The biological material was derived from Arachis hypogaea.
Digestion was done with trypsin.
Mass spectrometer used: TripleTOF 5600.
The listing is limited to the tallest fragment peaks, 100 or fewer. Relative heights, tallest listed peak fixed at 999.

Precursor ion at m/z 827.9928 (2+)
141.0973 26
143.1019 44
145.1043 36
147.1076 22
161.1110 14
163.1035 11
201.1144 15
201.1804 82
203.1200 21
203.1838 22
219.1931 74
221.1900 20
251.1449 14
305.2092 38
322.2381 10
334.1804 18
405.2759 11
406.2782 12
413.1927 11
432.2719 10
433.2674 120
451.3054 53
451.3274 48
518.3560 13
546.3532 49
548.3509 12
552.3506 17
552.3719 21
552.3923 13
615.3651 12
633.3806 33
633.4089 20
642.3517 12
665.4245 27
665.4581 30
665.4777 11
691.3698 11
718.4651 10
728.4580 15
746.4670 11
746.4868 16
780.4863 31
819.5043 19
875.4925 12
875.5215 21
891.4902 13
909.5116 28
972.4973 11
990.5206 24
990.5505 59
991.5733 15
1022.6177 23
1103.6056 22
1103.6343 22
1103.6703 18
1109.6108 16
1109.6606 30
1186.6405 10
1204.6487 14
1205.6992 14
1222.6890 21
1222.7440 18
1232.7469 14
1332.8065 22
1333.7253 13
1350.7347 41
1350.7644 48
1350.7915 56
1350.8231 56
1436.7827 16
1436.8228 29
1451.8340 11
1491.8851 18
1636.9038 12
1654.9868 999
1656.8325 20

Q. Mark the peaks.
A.
y1	451.33
y2	552.37
y3	665.46
y4	780.49
y5	909.51
y6	1022.62
y7	1109.66
y8	1222.74
b1	433.27
b2	546.35
b3	633.38
b4	746.47
b5	875.52
b6	990.55
b7	1103.63
b8	1204.65
y8-NH3	1205.70
b3-H2O	615.37
b4-H2O	728.46
b8-H2O	1186.64
a1	405.28
a2	518.36
prec-NH3^2	819.50
prec	1654.99

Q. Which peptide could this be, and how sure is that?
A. [iTRAQ8plex]-QLSLEDLTK[iTRAQ8plex] (99%)

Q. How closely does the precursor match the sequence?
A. The theoretical value, m/z 827.9954, yields a relative error of -3.1 ppm.

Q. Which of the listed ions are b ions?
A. b1, b2, b3, b4, b5, b6, b7 and b8.